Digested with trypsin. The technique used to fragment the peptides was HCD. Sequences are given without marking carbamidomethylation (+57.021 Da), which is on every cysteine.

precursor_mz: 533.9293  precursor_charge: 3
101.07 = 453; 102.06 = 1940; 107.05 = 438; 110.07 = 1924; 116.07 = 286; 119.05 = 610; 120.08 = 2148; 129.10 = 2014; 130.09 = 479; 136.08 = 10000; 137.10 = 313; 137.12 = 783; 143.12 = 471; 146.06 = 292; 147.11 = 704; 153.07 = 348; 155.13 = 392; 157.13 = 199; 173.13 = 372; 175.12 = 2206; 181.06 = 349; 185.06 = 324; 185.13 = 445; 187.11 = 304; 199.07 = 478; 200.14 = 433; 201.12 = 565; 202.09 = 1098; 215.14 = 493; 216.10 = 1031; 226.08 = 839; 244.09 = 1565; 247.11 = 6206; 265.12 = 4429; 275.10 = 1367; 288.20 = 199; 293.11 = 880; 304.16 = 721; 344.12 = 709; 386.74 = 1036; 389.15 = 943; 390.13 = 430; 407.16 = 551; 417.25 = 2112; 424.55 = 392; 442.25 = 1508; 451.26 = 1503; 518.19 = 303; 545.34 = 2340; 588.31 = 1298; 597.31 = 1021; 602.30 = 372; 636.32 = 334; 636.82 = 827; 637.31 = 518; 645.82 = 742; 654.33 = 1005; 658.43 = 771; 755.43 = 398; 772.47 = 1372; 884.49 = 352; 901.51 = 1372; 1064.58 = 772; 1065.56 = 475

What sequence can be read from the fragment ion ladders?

Precursor m/z 533.9293, charge 3+, neutral mass 1598.766 Da.

y ions: C-terminus first, starting mass water plus a proton (19.018):
y1 175.12: +156.10 = R
y2 304.16: +129.04 = E
y3 417.25: +113.09 = L/I
y4 545.34: +128.09 = K
y5 658.43: +113.09 = L/I
y6 772.47: +114.04 = N
y7 901.51: +129.04 = E
y8 1064.58: +163.07 = Y
Delta mass, final y ion to intact peptide (MH+): 535.19 = an unread stretch

For the b series, read from the N-terminus and start from a proton (1.007):
b2 293.11: +292.10 = maybe E + Y; order not shown
b3 407.16: +114.05 = N

Between the cleavages of b 407.16 and y 1064.58, by the precursor mass: 129.04 = E

Putting the steps together: <gap 292.10>NEYENLKLER. This is not a full sequence. I and L are not distinguished.

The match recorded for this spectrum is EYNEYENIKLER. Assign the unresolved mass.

292.10 Da is EY, whose residues add up to 292.106.
Whole peptide: calculated 1598.758 Da, measured 1598.766.

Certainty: firm, 99%
Fragment annotation: 136.08 imm(Y), 265.12 a2, 545.34 y4, 175.12 y1, 417.25 y3, 102.06 a1, 244.09 int. NE, 442.25 y7-H2O++, 451.26 y7++, 772.47 y6, 901.51 y7, 275.10 b2-H2O, 588.31 y9-H2O++, 386.74 y6++, 216.10 int. NE-CO, 597.31 y9++, 654.33 y10++, 389.15 b3-H2O, 293.11 b2, 226.08 int. NE-H2O, 1064.58 y8, 658.43 y5, 645.82 y10-NH3++, 304.16 y2, 407.16 b3, 390.13 b3-NH3, 755.43 y6-NH3, 884.49 y7-NH3, 518.19 b4-H2O